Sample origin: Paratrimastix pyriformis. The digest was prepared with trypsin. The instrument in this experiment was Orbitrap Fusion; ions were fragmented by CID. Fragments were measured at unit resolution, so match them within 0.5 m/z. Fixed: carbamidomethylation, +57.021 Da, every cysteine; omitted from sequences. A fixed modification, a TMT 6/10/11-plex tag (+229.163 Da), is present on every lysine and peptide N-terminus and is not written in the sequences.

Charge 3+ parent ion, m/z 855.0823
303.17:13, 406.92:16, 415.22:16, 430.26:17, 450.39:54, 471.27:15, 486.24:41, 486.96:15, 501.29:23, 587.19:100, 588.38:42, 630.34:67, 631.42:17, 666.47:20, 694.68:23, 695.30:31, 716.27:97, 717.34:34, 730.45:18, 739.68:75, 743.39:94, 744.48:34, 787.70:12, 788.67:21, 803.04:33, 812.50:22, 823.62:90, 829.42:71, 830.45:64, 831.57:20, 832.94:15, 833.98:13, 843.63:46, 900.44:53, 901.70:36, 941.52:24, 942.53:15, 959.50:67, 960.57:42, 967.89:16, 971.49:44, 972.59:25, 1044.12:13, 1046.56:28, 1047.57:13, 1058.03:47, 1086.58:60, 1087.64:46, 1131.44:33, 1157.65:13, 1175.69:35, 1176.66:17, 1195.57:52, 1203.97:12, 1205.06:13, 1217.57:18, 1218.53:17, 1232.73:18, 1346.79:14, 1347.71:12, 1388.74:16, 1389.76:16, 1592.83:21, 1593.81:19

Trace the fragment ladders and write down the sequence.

Charge 3+ and m/z 855.0823 put the neutral mass of the precursor at 2562.225 Da.

y series (read from the C-terminus; start 19.018, water plus a proton):
y2 303.17: +284.15 = possibly F + H, or H + M(+15.99), or Q + R
y3 450.39: +147.22 = F
y4 587.19: +136.80 = H
y5 716.27: +129.08 = E
y6 829.42: +113.15 = L/I
y7 900.44: +71.02 = A
y8 971.49: +71.05 = A
y9 1086.58: +115.09 = D
y10 1217.57: +130.99 = M
y12 1388.74: +171.17 = possibly G + N
The last y ion falls 1174.49 short of MH+, which corresponds to a stretch of undetermined residues

Reading from the N-terminal end, the b series starts at a proton (1.007):
b2 430.26: +429.25 = possibly A + E, or L/I + S, or T + V, after taking off the terminal +229.16
b3 501.29: +71.03 = A
b4 630.34: +129.05 = E
b5 743.39: +113.05 = L/I
b7 959.50: +216.11 = possibly D + T, or E + S
b8 1046.56: +87.06 = S
b9 1175.69: +129.13 = E
b10 1232.73: +57.04 = G
b11 1346.79: +114.06 = N
b13 1592.83: +246.04 = possibly D + M, or F + V, or M(+15.99) + V

Sequence with mass gaps: [gap 429.25]AEL[gap 216.11]SEGNMDAALEHF[gap 284.15]. Any L could be I.

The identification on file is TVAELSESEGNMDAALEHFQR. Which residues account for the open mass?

The gap of 429.25 is (tmt)-TV, calculated 429.279.
The gap of 216.11 is SE, calculated 216.075.
The gap of 284.15 is QR, calculated 284.160.
The whole peptide comes to 2562.222 Da, against 2562.225 measured.

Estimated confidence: 0.99
Peak assignments: {"y(2)": 303.17, "y(3)": 450.39, "y(4)": 587.19, "y(5)": 716.27, "y(6)": 829.42, "y(6)++": 415.22, "y(7)": 900.44, "y(8)": 971.49, "y(8)++": 486.24, "y(9)": 1086.58, "y(10)": 1217.57, "y(11)++": 666.47, "y(12)": 1388.74, "y(12)++": 695.30, "y(14)++": 803.04, "y(17)++": 967.89, "b(2)": 430.26, "b(3)": 501.29, "b(4)": 630.34, "b(5)": 743.39, "b(7)": 959.50, "b(8)": 1046.56, "b(9)": 1175.69, "b(10)": 1232.73, "b(11)": 1346.79, "b(12)++": 739.68, "b(13)": 1592.83, "b(19)++": 1131.44, "b(7)-H2O": 941.52, "b(9)-H2O": 1157.65, "b(12)-H2O++": 730.45, "b(14)-H2O++": 823.62, "b(6)-H2O or y(6)-NH3": 812.50, "y(4) isotope": 588.38, "b(4) isotope": 631.42, "y(5) isotope": 717.34, "b(5) isotope": 744.48, "b(7)-H2O isotope": 942.53, "b(7) isotope": 960.57, "y(8) isotope": 972.59, "b(8) isotope": 1047.57, "y(9) isotope": 1087.64, "b(9) isotope": 1176.66, "y(10) isotope": 1218.53, "b(11) isotope": 1347.71, "y(12) isotope": 1389.76, "b(13) isotope": 1593.81}